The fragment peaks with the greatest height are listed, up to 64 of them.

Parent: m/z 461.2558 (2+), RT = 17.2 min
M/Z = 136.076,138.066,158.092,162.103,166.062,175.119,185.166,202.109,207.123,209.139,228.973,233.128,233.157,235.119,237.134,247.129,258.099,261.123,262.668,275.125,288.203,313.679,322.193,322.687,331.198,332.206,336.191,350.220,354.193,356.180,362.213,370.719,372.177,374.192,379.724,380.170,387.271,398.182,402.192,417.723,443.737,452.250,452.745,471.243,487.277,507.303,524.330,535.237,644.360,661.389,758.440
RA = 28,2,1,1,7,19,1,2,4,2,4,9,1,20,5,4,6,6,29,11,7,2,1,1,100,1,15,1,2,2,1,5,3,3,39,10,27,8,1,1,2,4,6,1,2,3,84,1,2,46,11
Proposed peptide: YPHHVIR [favoured, 80%] or YPHHVLR [outside chance, 20%]
These differ only by I and L, which have the same mass.
Neutral mass: 920.497 Da
Peak assignments for the leading candidate: y5 2+ = 331.20 | y4 = 524.33 | y5 = 661.39 | y6 2+ = 379.72 | y4 2+ = 262.67 | immonium Y = 136.08 | y3 = 387.27 | internal PH = 235.12 | y1 = 175.12 | internal HH = 275.13 | y6 = 758.44 | b3-H2O = 380.17 | a2 = 233.13 | b3 = 398.18 | y2 = 288.20 | b2 = 261.12 | precursor-NH3 2+ = 452.75 | internal HV = 237.13 | precursor-H2O 2+ = 452.25 | internal PH-CO = 207.12 | internal HH-CO = 247.13 | y4-NH3 = 507.30 | internal HHV = 374.19 | internal PHH = 372.18 | internal HHVI = 487.28 | internal HV-CO = 209.14 | y5-NH3 = 644.36 | y5-NH3 2+ = 322.69 | b4 = 535.24 | y1-NH3 = 158.09 | internal PHHV = 471.24 | internal HVI = 350.22

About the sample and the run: Sample conditions: organism: Metallosphaera javensis and Candidatus Micrarchaeota ARM-1; material: whole cells; treatment: co-culture with symbiont ARM-1. Protein digestion was performed with trypsin. How were the spectra acquired? On Orbitrap Exploris 480, using HCD.